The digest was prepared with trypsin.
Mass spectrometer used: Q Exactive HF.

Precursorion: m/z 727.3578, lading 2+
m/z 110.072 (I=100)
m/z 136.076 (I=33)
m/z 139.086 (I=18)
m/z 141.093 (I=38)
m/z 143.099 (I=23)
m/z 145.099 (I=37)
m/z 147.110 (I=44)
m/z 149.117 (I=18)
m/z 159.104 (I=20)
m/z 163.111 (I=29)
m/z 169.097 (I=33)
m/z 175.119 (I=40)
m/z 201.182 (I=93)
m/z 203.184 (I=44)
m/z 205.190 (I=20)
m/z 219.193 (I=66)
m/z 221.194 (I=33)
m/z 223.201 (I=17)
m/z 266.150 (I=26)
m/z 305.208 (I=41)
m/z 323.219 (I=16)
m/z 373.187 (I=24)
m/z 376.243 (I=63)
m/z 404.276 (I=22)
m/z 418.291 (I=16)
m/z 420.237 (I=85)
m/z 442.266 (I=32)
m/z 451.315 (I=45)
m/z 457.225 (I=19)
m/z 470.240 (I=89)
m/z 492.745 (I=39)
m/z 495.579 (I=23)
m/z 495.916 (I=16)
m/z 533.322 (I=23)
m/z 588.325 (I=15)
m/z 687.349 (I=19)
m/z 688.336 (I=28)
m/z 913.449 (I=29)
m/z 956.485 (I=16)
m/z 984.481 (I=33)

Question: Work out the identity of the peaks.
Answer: Imm-H = 110.072, internal APP = 266.150, y3 = 373.187, b1 = 442.266, b6++ = 457.225, y4 = 470.240, b7++ = 492.745, b4 = 687.349, b6 = 913.449, a7 = 956.485, b7 = 984.481

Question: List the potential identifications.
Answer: [iTRAQ8plex]-HMGGPEAPPAW (confidence 98%)

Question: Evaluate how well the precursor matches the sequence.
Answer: The theoretical m/z is 727.3636, which gives an error of -8.0 ppm.